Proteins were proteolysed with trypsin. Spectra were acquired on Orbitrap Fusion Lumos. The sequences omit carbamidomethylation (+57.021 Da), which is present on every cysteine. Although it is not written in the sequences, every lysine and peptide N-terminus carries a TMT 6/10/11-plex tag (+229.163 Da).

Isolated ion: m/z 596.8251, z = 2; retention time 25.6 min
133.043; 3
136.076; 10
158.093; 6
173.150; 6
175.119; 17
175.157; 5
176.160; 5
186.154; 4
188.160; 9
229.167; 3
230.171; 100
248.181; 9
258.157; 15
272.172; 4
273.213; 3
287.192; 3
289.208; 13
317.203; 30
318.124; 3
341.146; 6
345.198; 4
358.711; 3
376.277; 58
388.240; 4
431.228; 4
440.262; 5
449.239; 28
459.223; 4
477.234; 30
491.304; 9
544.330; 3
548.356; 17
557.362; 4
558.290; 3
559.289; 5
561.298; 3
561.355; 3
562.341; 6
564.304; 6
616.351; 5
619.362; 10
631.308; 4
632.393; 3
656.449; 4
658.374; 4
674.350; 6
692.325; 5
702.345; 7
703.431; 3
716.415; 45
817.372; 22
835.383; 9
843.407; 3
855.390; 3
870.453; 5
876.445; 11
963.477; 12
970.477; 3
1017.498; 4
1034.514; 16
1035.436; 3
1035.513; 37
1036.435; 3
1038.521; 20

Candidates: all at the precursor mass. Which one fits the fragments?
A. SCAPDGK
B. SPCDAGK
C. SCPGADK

It's C: SCPGADK.

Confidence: 0.99
Annotated peaks: imm(C(cam)) = 133.04; intact tag = 230.17; a1 = 289.21; b1 = 317.20; int PGAD = 341.15; y5^2 = 358.71; y1 = 376.28; a2 = 449.24; b2-H2O = 459.22; b2 = 477.23; y2 = 491.30; y3-H2O = 544.33; y3 = 562.34; y4 = 619.36; b4 = 631.31; a5 = 674.35; b5 = 702.35; y5 = 716.42; b6 = 817.37; y6 = 876.45